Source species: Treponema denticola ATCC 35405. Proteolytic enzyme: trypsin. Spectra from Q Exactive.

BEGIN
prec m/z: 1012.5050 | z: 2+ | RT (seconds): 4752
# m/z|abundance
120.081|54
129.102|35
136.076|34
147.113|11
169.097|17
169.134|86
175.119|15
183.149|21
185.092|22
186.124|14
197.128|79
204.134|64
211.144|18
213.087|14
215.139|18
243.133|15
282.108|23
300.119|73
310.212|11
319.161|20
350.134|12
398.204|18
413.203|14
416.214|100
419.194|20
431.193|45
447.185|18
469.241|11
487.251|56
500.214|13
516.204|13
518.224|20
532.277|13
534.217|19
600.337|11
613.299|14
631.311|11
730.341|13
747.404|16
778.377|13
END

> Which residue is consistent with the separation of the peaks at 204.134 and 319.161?
Between the peaks lies a gap of 115.027, matching aspartate (D), for which the residue mass is 115.027.

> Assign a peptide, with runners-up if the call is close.
IPSDFSPAFDSIFIAPDGK 0.99

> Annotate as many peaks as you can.
120.081 is imm(F); 129.102 is y1-H2O; 147.113 is y1; 183.149 is a2; 186.124 is y2-H2O; 204.134 is y2; 211.144 is b2; 282.108 is int. PSD-H2O; 300.119 is int. PSD; 319.161 is y3; 350.134 is int. SDF; 398.204 is y4-H2O; 413.203 is b4; 416.214 is y4; 431.193 is int. PAFD; 447.185 is int. PSDF; 469.241 is y5-H2O; 487.251 is y5; 518.224 is int. PAFDS; 534.217 is int. PSDFS; 600.337 is y6; 631.311 is int. PAFDSI; 747.404 is y7

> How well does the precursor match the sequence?
m/z (calc) = 1012.5042; error = +0.8 ppm.

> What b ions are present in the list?
b2 and b4.

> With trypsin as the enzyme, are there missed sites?
It has none.

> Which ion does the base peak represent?
m/z 416.214 is labelled y4, which refers to the last 4 residues (PDGK), charge 1+.